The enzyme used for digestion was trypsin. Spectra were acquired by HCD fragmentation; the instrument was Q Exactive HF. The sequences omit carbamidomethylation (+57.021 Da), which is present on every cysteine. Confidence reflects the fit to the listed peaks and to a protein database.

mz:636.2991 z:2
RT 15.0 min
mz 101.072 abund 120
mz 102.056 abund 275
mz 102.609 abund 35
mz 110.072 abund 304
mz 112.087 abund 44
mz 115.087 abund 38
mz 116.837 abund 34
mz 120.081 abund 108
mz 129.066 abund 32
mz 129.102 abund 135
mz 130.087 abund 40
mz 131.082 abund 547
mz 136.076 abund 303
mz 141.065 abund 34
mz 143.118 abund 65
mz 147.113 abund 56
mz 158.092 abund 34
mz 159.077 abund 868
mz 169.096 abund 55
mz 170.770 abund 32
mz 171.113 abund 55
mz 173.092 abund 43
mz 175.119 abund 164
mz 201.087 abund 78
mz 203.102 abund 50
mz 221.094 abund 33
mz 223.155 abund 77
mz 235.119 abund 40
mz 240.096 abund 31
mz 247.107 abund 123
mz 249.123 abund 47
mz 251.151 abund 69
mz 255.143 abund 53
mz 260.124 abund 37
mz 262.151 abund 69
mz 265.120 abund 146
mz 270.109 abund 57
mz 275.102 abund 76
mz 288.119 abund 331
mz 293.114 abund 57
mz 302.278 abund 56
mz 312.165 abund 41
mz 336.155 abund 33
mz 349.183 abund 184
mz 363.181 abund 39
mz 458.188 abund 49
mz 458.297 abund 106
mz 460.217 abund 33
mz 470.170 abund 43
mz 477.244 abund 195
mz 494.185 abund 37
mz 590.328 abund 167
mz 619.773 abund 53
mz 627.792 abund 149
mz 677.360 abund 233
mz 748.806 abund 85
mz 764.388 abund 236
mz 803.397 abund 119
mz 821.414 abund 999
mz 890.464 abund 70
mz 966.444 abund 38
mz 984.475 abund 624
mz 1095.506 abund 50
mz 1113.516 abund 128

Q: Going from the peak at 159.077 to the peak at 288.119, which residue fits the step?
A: For a gap of 129.042, the match is glutamate (E), with residue mass 129.043.

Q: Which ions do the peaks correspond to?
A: y_1 (175.119) | y_2 (262.151) | y_3 (349.183) | y_4 (477.244) | y_5 (590.328) | y_6 (677.360) | y_7 (764.388) | y_8 (821.414) | y_9 (984.475) | y_10 (1113.516) | b_2 (159.077) | b_3 (288.119) | y_1-NH3 (158.092) | y_4-NH3 (460.217) | y_8-H2O (803.397) | y_10-H2O (1095.506) | b_2-H2O (141.065) | b_3-H2O (270.109) | a_2 (131.082) | a_3 (260.124) | p-NH3^2+ (627.792) | int(AE-CO) (173.092) | int(AE) (201.087) | int(YG) (221.094) | int(EY-CO) (265.120) | int(EY-H2O) (275.102) | int(EY) (293.114) | Q immonium (101.072) | E immonium (102.056) | R-NH3 immonium (112.087) | Y immonium (136.076)

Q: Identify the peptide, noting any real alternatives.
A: SAEYGSSLQSSR - 99%